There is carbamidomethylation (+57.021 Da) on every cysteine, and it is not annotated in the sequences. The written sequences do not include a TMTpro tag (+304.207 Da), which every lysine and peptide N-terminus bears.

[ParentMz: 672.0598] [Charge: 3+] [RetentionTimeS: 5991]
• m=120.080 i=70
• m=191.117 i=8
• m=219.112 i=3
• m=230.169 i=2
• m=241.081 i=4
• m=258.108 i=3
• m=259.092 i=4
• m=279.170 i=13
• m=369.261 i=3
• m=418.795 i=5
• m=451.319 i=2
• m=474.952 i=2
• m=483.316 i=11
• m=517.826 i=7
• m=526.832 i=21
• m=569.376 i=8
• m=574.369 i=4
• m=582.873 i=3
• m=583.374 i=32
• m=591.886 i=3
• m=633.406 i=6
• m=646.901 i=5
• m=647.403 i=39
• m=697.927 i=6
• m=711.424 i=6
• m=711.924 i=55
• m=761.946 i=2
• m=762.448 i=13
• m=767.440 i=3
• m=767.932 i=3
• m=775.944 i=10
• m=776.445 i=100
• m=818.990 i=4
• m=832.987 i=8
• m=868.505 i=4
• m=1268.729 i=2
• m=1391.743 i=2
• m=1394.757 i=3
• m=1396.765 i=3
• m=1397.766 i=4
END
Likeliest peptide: KVESLQEEIAFL - 0.99
Modifications: only the fixed ones
Formula: C80[13C]14H154N16[15N]4O27
Precursor error: -3.4 ppm
Matched intensity: 83%
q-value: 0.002
Peptide ends: one end was not made by the enzyme
Ions assigned: imm F = 120.080; int. AF-28 = 191.117; int. AF = 219.112; int. EE-18 = 241.081; int. QE = 258.108; int. EE = 259.092; y2 = 279.170; b1^2+ = 369.261; b2^2+ = 418.795; b3^2+ = 483.316; b4-18^2+ = 517.826; b4^2+ = 526.832; b5-18^2+ = 574.369; b5^2+ = 583.374; b6^2+ = 647.403; b7^2+ = 711.924; b8-18^2+ = 767.440; b8-17^2+ = 767.932; b8^2+ = 776.445; b9^2+ = 832.987; b10^2+ = 868.505

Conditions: organism=Homo sapiens. The sample was digested using trypsin. Fragmentation by HCD; spectra measured on Orbitrap Exploris 480.